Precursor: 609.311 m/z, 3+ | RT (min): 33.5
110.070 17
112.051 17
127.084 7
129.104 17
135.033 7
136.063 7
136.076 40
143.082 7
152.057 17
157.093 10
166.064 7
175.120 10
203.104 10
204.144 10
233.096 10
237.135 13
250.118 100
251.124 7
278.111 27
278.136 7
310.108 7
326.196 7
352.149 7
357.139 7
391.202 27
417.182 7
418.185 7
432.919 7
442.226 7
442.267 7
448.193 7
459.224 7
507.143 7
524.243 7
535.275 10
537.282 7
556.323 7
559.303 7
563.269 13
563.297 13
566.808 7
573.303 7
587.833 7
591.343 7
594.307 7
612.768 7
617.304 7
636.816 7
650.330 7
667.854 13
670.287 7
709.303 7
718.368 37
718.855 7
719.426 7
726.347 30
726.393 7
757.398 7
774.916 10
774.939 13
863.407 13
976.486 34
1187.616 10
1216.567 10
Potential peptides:
- NYLTTTGVLHYSNSAGK 99%
PTMs: none
Molecular formula: C80H124N22O27
Protein: L-ascorbate oxidase homolog (LOC115698911, A0AB40EA70)
Position in protein: 290-306
Organism: Cannabis sativa
Neutral mass: 1824.911 Da
Order taken from the database: N1-Y2, G7-V8, S12-K17
Labelled peaks: 110.07 [imm(H)], 129.10 [y1-H2O+], 136.08 [imm(Y)], 203.10 [internal TT], 250.12 [a2+], 251.12 [a2+ 13C], 278.11 [b2+], 391.20 [b3+], 459.22 [y5-NH3+], 563.27 [y6+], 566.81 [y11++], 617.30 [y12++], 667.85 [y13++], 709.30 [y7-NH3+], 718.37 [y14++], 726.35 [y7+], 774.92 [y15++], 863.41 [y8+], 976.49 [y9+], 1216.57 [y12-NH3+]

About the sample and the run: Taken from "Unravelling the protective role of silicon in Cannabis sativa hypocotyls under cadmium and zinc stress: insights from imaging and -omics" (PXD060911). Organism(s): Cannabis sativa. The proteins underwent trypsin digestion. Fragmentation was carried out by CID, with TripleTOF 6600 as the instrument.